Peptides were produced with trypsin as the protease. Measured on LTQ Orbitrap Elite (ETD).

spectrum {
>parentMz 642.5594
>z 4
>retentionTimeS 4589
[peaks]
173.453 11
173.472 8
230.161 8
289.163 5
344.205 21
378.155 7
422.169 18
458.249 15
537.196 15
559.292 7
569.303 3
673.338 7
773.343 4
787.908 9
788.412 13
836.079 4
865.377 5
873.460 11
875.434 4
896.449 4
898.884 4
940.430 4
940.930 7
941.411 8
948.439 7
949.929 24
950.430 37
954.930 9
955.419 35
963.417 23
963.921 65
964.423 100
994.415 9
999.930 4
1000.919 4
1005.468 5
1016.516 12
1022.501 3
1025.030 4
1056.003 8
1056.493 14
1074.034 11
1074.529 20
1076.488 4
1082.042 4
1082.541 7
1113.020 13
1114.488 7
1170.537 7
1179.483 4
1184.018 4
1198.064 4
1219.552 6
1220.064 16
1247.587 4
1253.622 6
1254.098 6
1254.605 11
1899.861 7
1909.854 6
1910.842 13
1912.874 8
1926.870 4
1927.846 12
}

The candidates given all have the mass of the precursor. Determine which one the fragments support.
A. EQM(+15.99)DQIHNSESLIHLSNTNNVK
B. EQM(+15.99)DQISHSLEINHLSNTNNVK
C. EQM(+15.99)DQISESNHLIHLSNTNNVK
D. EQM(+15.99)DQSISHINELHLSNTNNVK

EQM(+15.99)DQISESNHLIHLSNTNNVK, candidate C.

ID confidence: 99%
Fragment ions:
z3	344.205
z19 2+ isotope	1074.529
c3	422.169
c21 2+ isotope	1220.064
c4	537.196
z4	458.249
c19 2+	1113.020
z14 2+ isotope	788.412
z18 2+	1016.516
z19 2+	1074.034
z8	873.460
c8	994.415
z14 2+	787.908
c18 2+	1056.003
z2	230.161
z5	559.292
c16 2+	948.439
z6	673.338
c21 2+	1219.552
c17 2+	1005.468
c7	865.377